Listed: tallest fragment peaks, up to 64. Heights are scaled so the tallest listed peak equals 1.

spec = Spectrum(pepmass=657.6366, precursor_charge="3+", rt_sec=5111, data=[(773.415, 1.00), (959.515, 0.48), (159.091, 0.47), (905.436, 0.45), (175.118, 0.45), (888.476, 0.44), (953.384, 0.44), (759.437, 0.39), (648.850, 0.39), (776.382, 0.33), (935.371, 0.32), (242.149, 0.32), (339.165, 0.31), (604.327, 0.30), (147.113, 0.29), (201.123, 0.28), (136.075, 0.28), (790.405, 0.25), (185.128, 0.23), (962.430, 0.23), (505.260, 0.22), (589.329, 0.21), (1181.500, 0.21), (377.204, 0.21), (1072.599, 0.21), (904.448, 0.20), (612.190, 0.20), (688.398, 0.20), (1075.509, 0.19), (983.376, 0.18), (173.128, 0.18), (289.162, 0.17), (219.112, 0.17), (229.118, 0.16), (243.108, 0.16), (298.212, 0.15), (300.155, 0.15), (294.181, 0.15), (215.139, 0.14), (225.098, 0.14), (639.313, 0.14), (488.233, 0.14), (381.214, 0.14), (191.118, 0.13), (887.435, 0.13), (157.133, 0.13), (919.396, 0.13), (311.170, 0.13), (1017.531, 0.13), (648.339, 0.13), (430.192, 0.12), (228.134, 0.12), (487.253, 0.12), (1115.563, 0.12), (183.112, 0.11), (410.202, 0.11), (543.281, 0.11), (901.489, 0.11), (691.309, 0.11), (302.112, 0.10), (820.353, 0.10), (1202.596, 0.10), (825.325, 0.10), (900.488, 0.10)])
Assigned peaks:
147.113	y1 +K
377.204	y3 +TE
505.260	y4 +Q
604.327	y5 +V
790.405	y6 +W
905.436	y7 +D
953.384	b8
1181.500	b10 +ID
487.253	y4-H2O
488.233	y4-NH3
887.435	y7-H2O
691.309	b6-H2O
820.353	b7-H2O
935.371	b8-H2O
215.139	a2
159.091	immonium W
Hits: {"ELVHDDEDIDWVQTEK": 0.90}
Modified residues: none
Precursor error: -1.3 ppm
Intensity explained: 28%
Backbone bonds with an ion: 7 of 15
Measured neutral mass: 1969.888 Da

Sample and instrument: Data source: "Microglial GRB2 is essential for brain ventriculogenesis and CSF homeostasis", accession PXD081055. The sample is from Mus musculus. Proteolysis: trypsin. Peptides were fragmented with HCD and the spectra were recorded on Q Exactive Plus.